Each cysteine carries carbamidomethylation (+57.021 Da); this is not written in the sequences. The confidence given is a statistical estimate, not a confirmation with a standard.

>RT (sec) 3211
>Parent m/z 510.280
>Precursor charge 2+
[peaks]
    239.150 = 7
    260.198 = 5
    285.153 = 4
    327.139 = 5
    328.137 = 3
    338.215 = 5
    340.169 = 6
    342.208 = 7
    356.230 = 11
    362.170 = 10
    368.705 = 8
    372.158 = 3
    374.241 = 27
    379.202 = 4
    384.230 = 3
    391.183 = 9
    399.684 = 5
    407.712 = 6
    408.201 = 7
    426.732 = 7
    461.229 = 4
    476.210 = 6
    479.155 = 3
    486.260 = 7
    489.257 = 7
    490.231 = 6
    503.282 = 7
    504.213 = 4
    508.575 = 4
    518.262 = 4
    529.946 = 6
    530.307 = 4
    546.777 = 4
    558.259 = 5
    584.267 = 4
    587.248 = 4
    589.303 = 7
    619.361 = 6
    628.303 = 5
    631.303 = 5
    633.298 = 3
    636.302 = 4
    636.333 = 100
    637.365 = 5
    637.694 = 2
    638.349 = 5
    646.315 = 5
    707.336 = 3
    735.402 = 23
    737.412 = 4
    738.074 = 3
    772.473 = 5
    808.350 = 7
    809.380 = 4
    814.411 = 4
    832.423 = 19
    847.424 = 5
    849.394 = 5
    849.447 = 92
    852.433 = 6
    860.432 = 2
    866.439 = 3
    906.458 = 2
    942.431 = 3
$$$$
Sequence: GINVFDVQK
P(correct): 95%
Runners-up: none
Calculated monoisotopic mass: 1018.5447 Da
Explained intensity: 56%
Bond coverage: 4 of 8
Protein's organism: Flavobacterium johnsoniae
Precursor neutral mass: 1018.545 Da
Cleavage: one end was not made by the enzyme
Marked peaks:
ion	m/z
b3	285.153
y3-H2O	356.230
internal VFD	362.170
y3	374.241
b4	384.230
internal NVFD	476.210
internal FDVQ	490.231
b6-H2O	628.303
y5	636.333
b6	646.315
y6	735.402
y7-NH3	832.423
y7	849.447

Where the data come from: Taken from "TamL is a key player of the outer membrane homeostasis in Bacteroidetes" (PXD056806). The specimen is from Flavobacterium johnsoniae. Sample details: medium: CYE medium. Digestion: trypsin. MS/MS acquired on timsTOF Pro.